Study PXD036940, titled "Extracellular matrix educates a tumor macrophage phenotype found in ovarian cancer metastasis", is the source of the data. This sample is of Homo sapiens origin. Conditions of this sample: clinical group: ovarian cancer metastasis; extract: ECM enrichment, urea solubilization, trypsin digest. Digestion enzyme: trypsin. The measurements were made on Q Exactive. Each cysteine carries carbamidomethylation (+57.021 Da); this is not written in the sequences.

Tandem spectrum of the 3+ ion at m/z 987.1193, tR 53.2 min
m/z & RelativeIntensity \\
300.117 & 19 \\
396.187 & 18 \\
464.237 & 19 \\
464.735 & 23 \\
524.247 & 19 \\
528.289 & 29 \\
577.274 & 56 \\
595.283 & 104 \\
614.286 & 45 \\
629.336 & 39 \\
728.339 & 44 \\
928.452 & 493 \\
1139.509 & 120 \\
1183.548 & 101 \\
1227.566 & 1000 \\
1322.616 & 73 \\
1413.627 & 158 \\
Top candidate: GPP[+15.9949]GAAGAP[+15.9949]GPQGFQGPAGEP[+15.9949]GEP[+15.9949]GQTGPAGAR 30%
Peak assignments: {"b5": 396.187, "y10 2+": 464.237, "b7": 524.247, "y6": 528.289, "b8-H2O": 577.274, "b8": 595.283, "y7": 629.336, "b15": 1322.616}